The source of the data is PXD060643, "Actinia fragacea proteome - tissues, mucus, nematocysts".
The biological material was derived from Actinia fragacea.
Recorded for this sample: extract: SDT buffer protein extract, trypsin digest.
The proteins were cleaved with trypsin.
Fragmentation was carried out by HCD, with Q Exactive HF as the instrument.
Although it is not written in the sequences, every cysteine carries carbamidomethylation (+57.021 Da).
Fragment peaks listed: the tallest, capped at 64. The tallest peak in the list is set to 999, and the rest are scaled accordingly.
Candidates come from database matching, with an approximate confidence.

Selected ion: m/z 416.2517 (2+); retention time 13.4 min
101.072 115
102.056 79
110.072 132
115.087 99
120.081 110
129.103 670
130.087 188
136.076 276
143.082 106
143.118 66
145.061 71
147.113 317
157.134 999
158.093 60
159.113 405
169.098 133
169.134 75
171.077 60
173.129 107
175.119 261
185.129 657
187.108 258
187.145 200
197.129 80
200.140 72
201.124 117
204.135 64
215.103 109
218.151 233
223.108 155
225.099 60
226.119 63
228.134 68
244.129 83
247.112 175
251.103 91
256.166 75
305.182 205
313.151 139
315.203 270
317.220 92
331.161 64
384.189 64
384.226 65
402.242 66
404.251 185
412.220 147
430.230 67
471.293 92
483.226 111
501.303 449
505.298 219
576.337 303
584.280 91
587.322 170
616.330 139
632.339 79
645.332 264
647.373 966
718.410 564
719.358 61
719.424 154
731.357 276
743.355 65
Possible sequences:
1. LAAATSVAK: near certain, 99%
Mods: none | Calculated monoisotopic mass: 830.4862 Da | Precursor mass error: +3.2 ppm | Bonds covered: 8 of 8 | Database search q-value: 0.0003 | Precursor neutral mass: 830.489 Da | Peptide ends: one end was not made by the enzyme
Labelled peaks: 115.087 [int(AA-CO)], 129.103 [y1-H2O], 130.087 [y1-NH3], 143.082 [int(AA)], 147.113 [y1], 157.134 [a2], 159.113 [int(SV-CO)], 169.098 [int(SV-H2O)], 185.129 [b2], 187.108 [int(SV)], 200.140 [y2-H2O], 201.124 [y2-NH3], 218.151 [y2], 226.119 [int(AAT-H2O)], 244.129 [int(AAT)], 256.166 [b3], 317.220 [y3], 331.161 [int(AATS)], 404.251 [y4], 505.298 [y5], 576.337 [y6], 647.373 [y7], 718.410 [y8]